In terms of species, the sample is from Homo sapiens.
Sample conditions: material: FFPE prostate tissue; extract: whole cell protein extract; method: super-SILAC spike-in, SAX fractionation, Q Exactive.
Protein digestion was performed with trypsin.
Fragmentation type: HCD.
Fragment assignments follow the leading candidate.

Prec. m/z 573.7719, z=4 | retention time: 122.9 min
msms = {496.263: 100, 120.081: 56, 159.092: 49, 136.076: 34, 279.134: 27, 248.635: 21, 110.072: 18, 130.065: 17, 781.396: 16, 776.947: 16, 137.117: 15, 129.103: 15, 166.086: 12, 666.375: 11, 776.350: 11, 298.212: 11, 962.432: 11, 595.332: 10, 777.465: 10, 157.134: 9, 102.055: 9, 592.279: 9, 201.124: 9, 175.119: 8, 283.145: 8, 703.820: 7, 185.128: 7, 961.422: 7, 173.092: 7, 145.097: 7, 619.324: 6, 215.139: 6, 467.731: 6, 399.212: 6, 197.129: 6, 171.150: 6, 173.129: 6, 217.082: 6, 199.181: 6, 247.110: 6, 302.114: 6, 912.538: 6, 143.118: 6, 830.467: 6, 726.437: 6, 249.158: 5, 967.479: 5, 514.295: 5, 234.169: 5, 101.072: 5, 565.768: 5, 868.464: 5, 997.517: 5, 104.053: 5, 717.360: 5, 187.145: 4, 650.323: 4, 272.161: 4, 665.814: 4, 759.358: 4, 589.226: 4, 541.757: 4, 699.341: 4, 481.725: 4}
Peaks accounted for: 175.119 (y1), 399.212 (y3), 496.263 (y4), 248.635 (y4^2+), 595.332 (y5), 666.375 (y6), 781.396 (y7), 967.479 (y8), 541.757 (y9^2+), 592.279 (y10^2+), 665.814 (y11^2+), 247.110 (b2), 962.432 (b8), 481.725 (b8^2+), 197.129 (internal VP), 217.082 (internal TD), 302.114 (internal DW), 101.072 (imm(Q)), 104.053 (imm(M)), 110.072 (imm(H)), 120.081 (imm(F)), 159.092 (imm(W))
Putative peptide: VM(ox)TKDGQWFTDWDAVPHSR
Conf.: firm
Other possibilities: none
Modifications: oxidation on M2; Molecular formula: C102H146N28O31S; Precursor error: +6.8 ppm; Intensity explained: 51%; Cleavages seen: 11 of 18; Source protein: RNA cytosine C(5)-methyltransferase NSUN2 (NSUN2, Q08J23); Protein positions: 366-384; Taxon: Homo sapiens; Precursor neutral mass: 2291.058 Da